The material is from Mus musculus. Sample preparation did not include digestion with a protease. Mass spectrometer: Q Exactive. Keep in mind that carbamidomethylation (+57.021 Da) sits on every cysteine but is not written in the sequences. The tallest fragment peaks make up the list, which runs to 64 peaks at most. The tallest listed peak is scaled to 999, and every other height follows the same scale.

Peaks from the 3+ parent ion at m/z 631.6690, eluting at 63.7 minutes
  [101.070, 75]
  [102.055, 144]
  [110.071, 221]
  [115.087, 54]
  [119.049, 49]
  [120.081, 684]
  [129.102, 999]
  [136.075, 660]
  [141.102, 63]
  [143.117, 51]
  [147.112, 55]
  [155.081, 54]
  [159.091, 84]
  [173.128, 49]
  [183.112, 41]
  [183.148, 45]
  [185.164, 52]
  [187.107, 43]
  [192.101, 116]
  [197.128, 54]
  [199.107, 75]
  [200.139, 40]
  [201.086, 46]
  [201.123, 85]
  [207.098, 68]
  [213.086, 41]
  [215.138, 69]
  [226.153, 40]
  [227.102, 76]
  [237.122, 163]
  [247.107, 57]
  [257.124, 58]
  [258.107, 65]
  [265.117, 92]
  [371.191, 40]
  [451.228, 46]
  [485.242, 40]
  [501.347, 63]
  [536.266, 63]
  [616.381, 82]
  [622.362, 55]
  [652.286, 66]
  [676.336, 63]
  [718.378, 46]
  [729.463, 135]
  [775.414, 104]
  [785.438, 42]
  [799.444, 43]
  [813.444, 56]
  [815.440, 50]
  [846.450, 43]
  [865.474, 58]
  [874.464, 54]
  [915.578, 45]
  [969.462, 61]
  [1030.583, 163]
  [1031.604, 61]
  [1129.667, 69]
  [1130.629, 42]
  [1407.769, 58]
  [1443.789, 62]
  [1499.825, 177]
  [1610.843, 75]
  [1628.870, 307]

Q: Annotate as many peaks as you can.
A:
m/z 147.112: y1
m/z 501.347: y4
m/z 616.381: y5
m/z 729.463: y6
m/z 915.578: y8
m/z 1030.583: y9
m/z 1129.667: y10
m/z 1499.825: y14
m/z 1628.870: y15
m/z 865.474: y16^2
m/z 265.117: b2
m/z 129.102: y1-H2O
m/z 247.107: b2-H2O
m/z 237.122: a2
m/z 258.107: int. EGA
m/z 371.191: int. GAEL
m/z 102.055: immonium E
m/z 136.075: immonium Y

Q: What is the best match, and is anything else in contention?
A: YTEGAELVDSVLDVVRK - 99%

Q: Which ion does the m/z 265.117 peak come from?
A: Ion b2 is the peak at m/z 265.117: the first 2 residues (YT), charge 1+.

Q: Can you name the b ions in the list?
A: b2.